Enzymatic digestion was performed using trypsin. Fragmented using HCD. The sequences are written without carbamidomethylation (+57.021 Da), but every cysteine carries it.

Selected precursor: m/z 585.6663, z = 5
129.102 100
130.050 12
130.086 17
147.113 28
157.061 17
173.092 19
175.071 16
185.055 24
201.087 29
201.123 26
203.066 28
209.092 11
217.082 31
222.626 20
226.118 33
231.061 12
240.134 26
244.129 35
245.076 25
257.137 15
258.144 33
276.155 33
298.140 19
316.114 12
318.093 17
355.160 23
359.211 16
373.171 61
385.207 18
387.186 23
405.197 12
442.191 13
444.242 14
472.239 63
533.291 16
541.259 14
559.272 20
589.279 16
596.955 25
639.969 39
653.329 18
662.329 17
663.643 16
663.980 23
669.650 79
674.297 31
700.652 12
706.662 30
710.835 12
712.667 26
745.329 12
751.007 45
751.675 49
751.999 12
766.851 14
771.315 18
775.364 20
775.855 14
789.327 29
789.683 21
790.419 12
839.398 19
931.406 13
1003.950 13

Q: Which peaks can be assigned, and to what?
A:
mz,ion
147.113,y1
276.155,y2
405.197,y3
533.291,y4
662.329,y5
589.279,y9 2+
653.329,y10 2+
710.835,y11 2+
775.364,y12 2+
669.650,y16 3+
712.667,y17 3+
751.007,y18 3+
244.129,b2
373.171,b3
472.239,b4
559.272,b5
674.297,b6
789.327,b7
129.102,y1-H2O
130.086,y1-NH3
258.144,y2-H2O
387.186,y3-H2O
766.851,y12-NH3 2+
226.118,b2-H2O
355.160,b3-H2O
541.259,b5-H2O
771.315,b7-H2O
444.242,a4
173.092,internal EA-CO
175.071,internal SD-CO
185.055,internal SD-H2O
201.087,internal EA
203.066,internal SD
217.082,internal DE-CO
231.061,internal DD
245.076,internal DE
316.114,internal DEA
318.093,internal SDD

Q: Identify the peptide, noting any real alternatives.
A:
1. DKEVSDDEAEEKEDKEEEKEKEEK, 0.99

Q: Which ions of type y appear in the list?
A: y1, y2, y3, y4, y5, y9, y10, y11, y12, y16, y17 and y18.

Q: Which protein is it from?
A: Heat shock protein HSP 90-alpha (HSP90AA1, P07900), residues 227 to 250.